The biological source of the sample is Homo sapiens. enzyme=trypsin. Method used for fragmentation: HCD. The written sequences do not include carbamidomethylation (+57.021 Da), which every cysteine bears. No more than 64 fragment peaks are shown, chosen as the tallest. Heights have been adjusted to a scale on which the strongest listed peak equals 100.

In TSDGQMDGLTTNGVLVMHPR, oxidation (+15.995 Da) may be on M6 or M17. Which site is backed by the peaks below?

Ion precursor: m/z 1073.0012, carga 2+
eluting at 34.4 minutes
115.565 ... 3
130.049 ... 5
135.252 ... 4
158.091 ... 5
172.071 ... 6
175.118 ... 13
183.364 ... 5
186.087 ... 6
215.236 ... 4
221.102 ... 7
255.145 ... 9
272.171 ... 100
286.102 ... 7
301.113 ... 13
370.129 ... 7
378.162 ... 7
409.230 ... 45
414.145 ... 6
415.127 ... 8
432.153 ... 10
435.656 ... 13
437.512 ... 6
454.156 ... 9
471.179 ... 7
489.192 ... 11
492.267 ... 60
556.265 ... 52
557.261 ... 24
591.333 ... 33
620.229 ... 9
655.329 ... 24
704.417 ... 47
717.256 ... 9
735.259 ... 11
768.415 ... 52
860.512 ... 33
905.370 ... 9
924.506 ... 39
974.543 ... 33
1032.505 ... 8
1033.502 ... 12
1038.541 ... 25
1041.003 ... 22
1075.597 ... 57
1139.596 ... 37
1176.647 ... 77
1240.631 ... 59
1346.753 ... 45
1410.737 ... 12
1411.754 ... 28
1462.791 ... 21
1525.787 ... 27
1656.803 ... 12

With the modification at M17, the peptide reads TSDGQMDGLTTNGVLVM(ox)HPR. On the basis of y4 at 556.265, y6 at 768.415 and y11 at 1240.631, the site that fits is M17, not M6.

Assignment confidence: confident, 99%
Identified fragments: y1 = 175.118, y2 = 272.171, y3 = 409.230, y4 = 556.265, y5 = 655.329, y6 = 768.415, y8 = 924.506, y9 = 1038.541, y10 = 1139.596, y11 = 1240.631, y13 = 1410.737, y14 = 1525.787, y15 = 1656.803, b5 = 489.192, b6 = 620.229, b7 = 735.259, b9 = 905.370, y1-NH3 = 158.091, y2-NH3 = 255.145, y4-CH4SO = 492.267, y5-CH4SO = 591.333, y6-CH4SO = 704.417, y8-CH4SO = 860.512, y9-CH4SO = 974.543, y10-CH4SO = 1075.597, y11-CH4SO = 1176.647, y13-CH4SO = 1346.753, b3-H2O = 286.102, b5-H2O = 471.179, parent-CH4SO++ = 1041.003, NG internal = 172.071, GQ internal = 186.087, DGQ internal = 301.113, DGQM internal = 432.153